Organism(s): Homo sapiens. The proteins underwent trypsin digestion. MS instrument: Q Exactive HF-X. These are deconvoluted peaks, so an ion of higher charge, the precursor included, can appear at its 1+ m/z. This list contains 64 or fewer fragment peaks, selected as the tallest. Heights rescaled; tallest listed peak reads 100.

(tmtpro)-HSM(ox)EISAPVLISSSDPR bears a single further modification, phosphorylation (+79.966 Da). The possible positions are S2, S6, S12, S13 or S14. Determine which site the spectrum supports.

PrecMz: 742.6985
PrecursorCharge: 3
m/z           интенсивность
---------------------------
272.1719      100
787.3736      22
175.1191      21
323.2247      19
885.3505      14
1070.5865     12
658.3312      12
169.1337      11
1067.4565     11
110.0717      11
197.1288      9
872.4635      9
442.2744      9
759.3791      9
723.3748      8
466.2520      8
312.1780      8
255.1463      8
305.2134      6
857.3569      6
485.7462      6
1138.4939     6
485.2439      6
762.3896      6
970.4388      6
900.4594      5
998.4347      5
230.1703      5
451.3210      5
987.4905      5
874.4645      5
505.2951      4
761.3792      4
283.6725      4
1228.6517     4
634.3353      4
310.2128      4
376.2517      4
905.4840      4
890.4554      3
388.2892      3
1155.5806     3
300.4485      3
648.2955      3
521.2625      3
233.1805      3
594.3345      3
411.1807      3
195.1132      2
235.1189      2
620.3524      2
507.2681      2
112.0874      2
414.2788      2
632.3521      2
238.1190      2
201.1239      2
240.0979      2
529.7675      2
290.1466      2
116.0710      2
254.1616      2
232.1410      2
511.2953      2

(tmtpro)-HS(ph)M(ox)EISAPVLISSSDPR, modified at S2. b4 at 885.3505, b5 at 998.4347 and y12 at 1228.6517 can be explained by S2 but not by S6. Localization to S2 is in line with b4 at 885.3505, b5 at 998.4347 and y10 at 1070.5865; localization to S12 is not. It is S2, and not S13, that fits b4 at 885.3505, b5 at 998.4347 and y10 at 1070.5865.

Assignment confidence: very strong, 99%
Peak labels:
| m/z | ion |
|---|---|
| 175.1191 | y1 +R |
| 272.1719 | y2 +P |
| 648.2955 | y6 |
| 761.3792 | y7 +I |
| 874.4645 | y8 +L |
| 1070.5865 | y10 +PV |
| 1228.6517 | y12 +SA |
| 442.2744 | b1 +(tmtpro)-H |
| 885.3505 | b4 +S(ph)M(ox)E |
| 998.4347 | b5 +I |
| 254.1616 | y2-H2O |
| 255.1463 | y2-NH3 |
| 511.2953 | b2-H3PO4 |
| 658.3312 | b3-H3PO4 |
| 787.3736 | b4-H3PO4 |
| 900.4594 | b5-H3PO4 |
| 987.4905 | b6-H3PO4 |
| 1067.4565 | b6-H2O |
| 1138.4939 | b7-H2O |
| 529.7675 | b7-H3PO4(2+) |
| 1155.5806 | b8-H3PO4 |
| 414.2788 | a1 |
| 857.3569 | a4 |
| 970.4388 | a5 |
| 169.1337 | int. PV-CO |
| 197.1288 | int. PV |
| 201.1239 | int. IS |
| 310.2128 | int. PVL |
| 110.0717 | immonium H |
| 112.0874 | immonium R-NH3 |
| 305.2134 | whole tag |